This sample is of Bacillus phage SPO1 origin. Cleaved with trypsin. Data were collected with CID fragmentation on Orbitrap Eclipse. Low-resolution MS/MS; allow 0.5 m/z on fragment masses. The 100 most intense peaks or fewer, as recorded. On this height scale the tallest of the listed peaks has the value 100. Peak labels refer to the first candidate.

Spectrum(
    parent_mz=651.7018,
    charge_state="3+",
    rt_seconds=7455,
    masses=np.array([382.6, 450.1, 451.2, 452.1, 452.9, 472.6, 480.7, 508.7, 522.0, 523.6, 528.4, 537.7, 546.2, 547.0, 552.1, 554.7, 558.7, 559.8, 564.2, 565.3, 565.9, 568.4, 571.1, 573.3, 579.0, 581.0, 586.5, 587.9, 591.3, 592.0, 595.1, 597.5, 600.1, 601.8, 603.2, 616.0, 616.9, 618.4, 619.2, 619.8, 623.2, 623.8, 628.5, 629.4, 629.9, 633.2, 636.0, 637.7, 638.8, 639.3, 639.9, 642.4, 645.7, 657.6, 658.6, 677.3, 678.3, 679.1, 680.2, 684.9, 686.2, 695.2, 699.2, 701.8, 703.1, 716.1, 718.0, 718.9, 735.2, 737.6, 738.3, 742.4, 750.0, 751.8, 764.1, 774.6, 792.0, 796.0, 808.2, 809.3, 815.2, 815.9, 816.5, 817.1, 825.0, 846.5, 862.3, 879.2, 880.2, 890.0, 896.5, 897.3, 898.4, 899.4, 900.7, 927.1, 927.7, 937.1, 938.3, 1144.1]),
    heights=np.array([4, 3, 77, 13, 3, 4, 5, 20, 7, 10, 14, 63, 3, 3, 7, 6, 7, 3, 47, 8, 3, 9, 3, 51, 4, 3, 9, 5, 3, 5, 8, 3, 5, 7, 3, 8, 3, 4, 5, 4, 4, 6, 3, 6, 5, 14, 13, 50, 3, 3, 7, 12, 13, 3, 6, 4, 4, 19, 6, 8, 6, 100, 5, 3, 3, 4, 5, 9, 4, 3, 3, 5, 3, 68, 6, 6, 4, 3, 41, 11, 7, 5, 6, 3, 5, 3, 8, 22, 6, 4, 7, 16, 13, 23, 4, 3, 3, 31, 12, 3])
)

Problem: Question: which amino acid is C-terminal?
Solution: That is lysine (K).

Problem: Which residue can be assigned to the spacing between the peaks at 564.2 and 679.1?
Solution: They sit 114.9 apart, and that matches aspartate (D) (residue mass 115.0).

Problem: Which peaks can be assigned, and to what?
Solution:
mz,ion
451.2,y1 +K(+304.21)
564.2,y2 +L
679.1,y3 +D
879.2,y5 +AE
508.7,y6(2+) +H
937.1,b6
537.7,b7(2+) +H
637.7,b9(2+) +AE
862.3,y5-17
573.3,y7(2+) or b8(2+)
695.2,b4 or b10(2+)
751.8,b11(2+) or y11(2+)
808.2,y4 or b5
645.7,parent-18(3+)
565.3,y2 M+1
680.2,y3 M+1
880.2,y5 M+1
938.3,b6 M+1

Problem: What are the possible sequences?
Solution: (+304.21)-FSVGIEHAEDLK(+304.21)
Confidence: 99%

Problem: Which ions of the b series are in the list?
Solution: b6, b7 and b9.

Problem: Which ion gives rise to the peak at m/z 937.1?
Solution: The peak at m/z 937.1 is b6: the first 6 residues (FSVGIE), charge 1+.